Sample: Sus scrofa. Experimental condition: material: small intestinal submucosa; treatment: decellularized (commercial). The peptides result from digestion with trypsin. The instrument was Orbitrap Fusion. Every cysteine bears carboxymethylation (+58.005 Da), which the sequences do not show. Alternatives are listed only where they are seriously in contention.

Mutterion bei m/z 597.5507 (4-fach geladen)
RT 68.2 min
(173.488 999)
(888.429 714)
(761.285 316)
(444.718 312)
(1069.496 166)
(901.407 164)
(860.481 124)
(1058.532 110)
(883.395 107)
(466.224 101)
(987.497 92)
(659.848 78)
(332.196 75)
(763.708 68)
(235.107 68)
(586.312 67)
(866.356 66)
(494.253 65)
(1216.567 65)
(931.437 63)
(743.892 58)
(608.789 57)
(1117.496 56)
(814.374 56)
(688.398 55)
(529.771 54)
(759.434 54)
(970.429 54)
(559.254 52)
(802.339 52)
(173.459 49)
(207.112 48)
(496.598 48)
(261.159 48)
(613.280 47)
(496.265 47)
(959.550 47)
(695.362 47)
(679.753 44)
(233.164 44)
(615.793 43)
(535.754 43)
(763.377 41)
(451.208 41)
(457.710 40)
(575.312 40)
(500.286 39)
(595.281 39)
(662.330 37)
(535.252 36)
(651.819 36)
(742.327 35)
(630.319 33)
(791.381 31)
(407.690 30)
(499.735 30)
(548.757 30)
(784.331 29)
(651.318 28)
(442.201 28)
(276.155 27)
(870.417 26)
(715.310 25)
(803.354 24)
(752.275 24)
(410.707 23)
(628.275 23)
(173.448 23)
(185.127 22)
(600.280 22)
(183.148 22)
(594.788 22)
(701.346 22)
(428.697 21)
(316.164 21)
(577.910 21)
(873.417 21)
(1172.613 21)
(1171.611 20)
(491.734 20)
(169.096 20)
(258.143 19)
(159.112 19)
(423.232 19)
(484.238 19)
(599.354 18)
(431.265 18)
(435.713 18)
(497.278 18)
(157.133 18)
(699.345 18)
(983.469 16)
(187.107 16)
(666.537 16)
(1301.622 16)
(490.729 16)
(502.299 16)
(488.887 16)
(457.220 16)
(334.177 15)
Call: VSVHLM[Dioxidation]DSPAFLAVPEEKEEK (0.90)
PTMs: dioxidation on M6; Precursor mass error: +0.4 ppm; Share of listed intensity explained: 53%
Assigned peaks: int LA-CO 157.133, a2 159.112, b2-H2O 169.096, int LA 185.127, b2 187.107, int FL-CO 233.164, y2-H2O 258.143, int FL 261.159, y2 276.155, int PAF 316.164, int AFL 332.196, b7++ 407.690, b4 423.232, int FLAV 431.265, y7-H2O++ 435.713, b8-H2O++ 442.201, y7++ 444.718, b8++ 451.208, int PEEK 484.238, b9-H2O++ 490.729, y8++ 494.253, y13+++ 496.265, y13+++ isotope 496.598, b9++ 499.735, int PAFLA 500.286, y9++ 529.771, b10++ 535.252, b10++ isotope 535.754, y10++ 586.312, int PAFLAV 599.354, b11++ 608.789, int PEEKE 613.280, y11++ 659.848, y5 662.330, y12++ 695.362, b6 699.345, y18+++ 701.346, int PEEKEE 742.327, y13++ 743.892, y20+++ 763.377, y20+++ isotope 763.708, y6 791.381, b7 814.374, y7-H2O 870.417, a8 873.417, b8-H2O 883.395, y7 888.429, b8 901.407, y8 987.497, y9 1058.532, b10 1069.496, y10 1171.611, y10 isotope 1172.613, b11 1216.567